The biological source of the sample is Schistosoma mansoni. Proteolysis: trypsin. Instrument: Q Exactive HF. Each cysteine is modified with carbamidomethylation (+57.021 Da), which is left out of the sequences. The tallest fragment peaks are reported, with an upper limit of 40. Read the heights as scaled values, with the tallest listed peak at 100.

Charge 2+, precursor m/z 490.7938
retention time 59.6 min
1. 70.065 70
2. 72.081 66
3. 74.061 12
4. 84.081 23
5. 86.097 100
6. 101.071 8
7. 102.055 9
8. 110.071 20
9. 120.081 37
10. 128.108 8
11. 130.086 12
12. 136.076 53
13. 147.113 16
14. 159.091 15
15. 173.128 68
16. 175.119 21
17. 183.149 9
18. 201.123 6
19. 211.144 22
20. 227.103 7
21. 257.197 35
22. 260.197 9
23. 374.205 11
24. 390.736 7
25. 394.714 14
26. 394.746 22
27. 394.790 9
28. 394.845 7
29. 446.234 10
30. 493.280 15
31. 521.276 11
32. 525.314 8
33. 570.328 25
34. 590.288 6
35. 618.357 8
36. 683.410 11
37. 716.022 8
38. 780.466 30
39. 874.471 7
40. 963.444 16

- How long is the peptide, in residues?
  The peptide is 8 residues long.

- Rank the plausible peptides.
  TVPLYFLK (0.99)

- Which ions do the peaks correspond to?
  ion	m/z
y1	147.113
y2	260.197
y4	570.328
y5	683.410
y6	780.466
y6²⁺	390.736
b2	201.123
y1-NH3	130.086
a1	74.061
a2	173.128
internal PL-CO	183.149
internal PL	211.144
internal PLY	374.205
internal PLYF	521.276
imm. P	70.065
imm. V	72.081
imm. K-NH3	84.081
imm. L/I	86.097
imm. F	120.081
imm. Y	136.076

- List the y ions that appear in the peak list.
  y1, y2, y4, y5 and y6.

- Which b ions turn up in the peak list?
  b2.

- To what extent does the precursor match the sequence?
  Theory gives m/z 490.7944; the error is then -1.2 ppm.